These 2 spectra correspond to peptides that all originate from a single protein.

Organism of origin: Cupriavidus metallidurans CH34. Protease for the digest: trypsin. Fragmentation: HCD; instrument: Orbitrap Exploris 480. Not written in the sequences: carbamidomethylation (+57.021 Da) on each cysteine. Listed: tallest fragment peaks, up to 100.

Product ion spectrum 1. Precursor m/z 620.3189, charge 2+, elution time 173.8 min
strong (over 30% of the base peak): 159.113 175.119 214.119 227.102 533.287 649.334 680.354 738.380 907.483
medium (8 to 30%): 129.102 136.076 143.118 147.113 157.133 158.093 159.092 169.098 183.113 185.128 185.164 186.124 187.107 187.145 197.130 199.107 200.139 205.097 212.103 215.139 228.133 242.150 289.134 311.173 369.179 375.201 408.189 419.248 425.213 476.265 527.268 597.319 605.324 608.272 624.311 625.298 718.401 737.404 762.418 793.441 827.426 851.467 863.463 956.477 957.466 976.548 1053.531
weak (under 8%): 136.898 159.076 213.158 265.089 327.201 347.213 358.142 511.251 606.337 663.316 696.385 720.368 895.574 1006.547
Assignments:
| m/z | ion |
|---|---|
| 147.113 | y_1 |
| 597.319 | y_5 |
| 696.385 | y_6 |
| 827.426 | y_7 |
| 956.477 | y_8 |
| 1053.531 | y_9 |
| 527.268 | y_9++ |
| 187.107 | b_2 |
| 129.102 | y_1-H2O |
| 169.098 | b_2-H2O |
| 625.298 | b_6-H2O |
| 159.113 | a_2 |
| 136.076 | immonium Y |
Candidates, best first:
1. SVPEMVSYLSK: very high, 99%

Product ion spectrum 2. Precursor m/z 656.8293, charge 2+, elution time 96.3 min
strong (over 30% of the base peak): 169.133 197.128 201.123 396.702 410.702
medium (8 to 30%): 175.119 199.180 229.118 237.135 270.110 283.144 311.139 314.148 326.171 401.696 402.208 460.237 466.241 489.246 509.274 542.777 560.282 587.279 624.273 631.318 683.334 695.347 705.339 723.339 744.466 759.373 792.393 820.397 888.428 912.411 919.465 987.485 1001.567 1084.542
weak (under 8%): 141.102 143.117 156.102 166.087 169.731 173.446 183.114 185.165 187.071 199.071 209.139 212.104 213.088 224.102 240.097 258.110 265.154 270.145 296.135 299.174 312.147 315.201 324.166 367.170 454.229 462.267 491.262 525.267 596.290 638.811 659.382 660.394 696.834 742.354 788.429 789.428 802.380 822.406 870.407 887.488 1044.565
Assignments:
| m/z | ion |
|---|---|
| 166.087 | y_1 |
| 265.154 | y_2 |
| 402.208 | y_3 |
| 489.246 | y_4 |
| 560.282 | y_5 |
| 631.318 | y_6 |
| 759.373 | y_7 |
| 888.428 | y_8 |
| 987.485 | y_9 |
| 1084.542 | y_10 |
| 542.777 | y_10++ |
| 229.118 | b_2 |
| 326.171 | b_3 |
| 742.354 | y_7-NH3 |
| 870.407 | y_8-H2O |
| 201.123 | a_2 |
| 296.135 | internal ASH |
| 324.166 | internal SHV |
| 367.170 | internal AASH |
| 454.229 | internal PVEQ |
| 525.267 | internal PVEQA |
Candidates, best first:
1. DIPVEQAASHVF: very high, 99%

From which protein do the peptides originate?
Probable 2-keto-4-pentenoate hydratase / 2-oxohepta-3-ene-1,7-dioic acid hydratase (Catechol pathway) oxidoreductase protein (Rmet_0279, Q1LRR1).

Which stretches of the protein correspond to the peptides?
DIPVEQAASHVF (130-141), SVPEMVSYLSK (214-224).

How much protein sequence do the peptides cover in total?
They account for 23 of the protein's 266 residues (9%).